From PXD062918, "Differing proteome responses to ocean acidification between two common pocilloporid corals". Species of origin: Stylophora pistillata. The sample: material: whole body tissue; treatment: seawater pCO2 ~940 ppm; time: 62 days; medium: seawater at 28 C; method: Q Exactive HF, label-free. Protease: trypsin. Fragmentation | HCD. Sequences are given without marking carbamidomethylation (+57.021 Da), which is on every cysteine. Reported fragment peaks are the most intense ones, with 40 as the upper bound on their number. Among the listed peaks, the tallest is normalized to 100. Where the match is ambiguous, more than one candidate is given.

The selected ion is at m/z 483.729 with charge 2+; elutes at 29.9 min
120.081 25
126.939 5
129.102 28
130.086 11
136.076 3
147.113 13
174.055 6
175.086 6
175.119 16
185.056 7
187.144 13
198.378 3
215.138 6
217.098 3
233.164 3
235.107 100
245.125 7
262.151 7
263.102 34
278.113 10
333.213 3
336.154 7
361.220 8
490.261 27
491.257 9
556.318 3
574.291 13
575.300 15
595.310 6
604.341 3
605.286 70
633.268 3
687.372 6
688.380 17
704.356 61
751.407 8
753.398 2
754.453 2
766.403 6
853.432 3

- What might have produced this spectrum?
  DFVDEVSR
ID confidence: very high, 99%

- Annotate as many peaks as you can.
  immonium F (120.081), y1 (175.119), a2 (235.107), y2-NH3 (245.125), y2 (262.151), b2 (263.102), y3 (361.220), y4 (490.261), y5 (605.286), y6 (704.356)

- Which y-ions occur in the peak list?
  y1, y2, y3, y4, y5 and y6.

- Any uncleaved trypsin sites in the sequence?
  No site was missed.

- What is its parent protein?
  Polyamine-modulated factor 1-binding protein 1 (Pmfbp1, A0A2B4SSS4), residues 673 to 680.

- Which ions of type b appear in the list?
  b2.